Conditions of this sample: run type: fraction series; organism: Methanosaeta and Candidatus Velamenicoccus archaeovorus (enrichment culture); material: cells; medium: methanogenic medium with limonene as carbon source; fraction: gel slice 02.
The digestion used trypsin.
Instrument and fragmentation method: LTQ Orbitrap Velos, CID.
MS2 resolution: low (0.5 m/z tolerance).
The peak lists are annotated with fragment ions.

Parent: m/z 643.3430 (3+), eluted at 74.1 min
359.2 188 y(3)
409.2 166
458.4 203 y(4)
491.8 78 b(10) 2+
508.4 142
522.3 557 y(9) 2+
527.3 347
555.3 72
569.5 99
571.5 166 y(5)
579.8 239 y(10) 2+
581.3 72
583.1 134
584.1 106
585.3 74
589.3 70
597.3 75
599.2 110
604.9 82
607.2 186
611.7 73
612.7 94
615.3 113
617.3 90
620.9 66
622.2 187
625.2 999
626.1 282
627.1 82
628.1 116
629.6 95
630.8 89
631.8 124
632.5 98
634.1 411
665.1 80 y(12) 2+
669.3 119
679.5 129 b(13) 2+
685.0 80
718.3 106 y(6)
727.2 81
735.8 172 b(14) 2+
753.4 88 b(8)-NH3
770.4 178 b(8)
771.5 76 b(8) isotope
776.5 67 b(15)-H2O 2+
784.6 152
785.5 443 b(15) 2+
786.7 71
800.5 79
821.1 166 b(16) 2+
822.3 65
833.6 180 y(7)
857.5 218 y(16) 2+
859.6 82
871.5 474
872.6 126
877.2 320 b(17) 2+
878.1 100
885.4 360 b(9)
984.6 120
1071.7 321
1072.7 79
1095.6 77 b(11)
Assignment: TLAENAGLDPIDM[Oxidation]LVALR
Match probability: 0.99
Mods: oxidation on M13
Calculated mass: 1927.0085 Da
Mass error: -0.7 ppm
Cleavages seen: 12 of 17